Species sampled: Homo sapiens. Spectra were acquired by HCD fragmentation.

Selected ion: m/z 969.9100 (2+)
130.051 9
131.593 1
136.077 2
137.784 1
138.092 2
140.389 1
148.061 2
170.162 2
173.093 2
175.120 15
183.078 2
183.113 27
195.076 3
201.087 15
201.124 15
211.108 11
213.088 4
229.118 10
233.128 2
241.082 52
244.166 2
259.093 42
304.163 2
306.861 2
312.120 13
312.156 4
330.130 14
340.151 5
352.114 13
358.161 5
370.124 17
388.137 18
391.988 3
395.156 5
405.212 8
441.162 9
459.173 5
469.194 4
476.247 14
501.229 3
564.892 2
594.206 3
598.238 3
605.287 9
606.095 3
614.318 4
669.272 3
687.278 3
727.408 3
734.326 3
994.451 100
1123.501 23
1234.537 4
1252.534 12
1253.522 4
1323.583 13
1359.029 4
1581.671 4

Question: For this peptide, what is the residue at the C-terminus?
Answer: Residue: arginine (R).

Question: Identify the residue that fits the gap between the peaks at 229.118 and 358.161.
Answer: gap=129.043; residue=glutamate (E); residue mass=129.043

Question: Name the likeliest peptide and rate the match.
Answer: EVEEEAEEPYEEATER
Assignment confidence: 0.99

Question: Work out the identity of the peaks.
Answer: 994.45 is y8, 241.08 is EE-H2O internal, 259.09 is EE internal, 1123.50 is y9, 388.14 is EEE internal, 370.12 is EEE-H2O internal, 201.12 is a2, 201.09 is EA internal, 175.12 is y1, 330.13 is EEA internal, 476.25 is y4, 1323.58 is y11, 312.12 is EEA-H2O internal, 1252.53 is y10, 211.11 is b2-H2O, 229.12 is b2, 605.29 is y5, 405.21 is y3, 459.17 is EEEA internal, 340.15 is b3-H2O, 358.16 is b3, 1581.67 is y13, 469.19 is b4-H2O, 1234.54 is y10-H2O, 687.28 is b6, 669.27 is b6-H2O, 734.33 is y6, 598.24 is b5-H2O, 304.16 is y2, 183.08 is EA-H2O internal, 173.09 is AT internal, 136.08 is Imm-Y

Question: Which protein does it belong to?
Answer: Amyloid-beta precursor protein (APP, P05067), residues 253 to 268.

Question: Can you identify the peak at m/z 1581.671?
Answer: The ion y13 accounts for m/z 1581.671: the last 13 residues (EEAEEPYEEATER), charge 1+.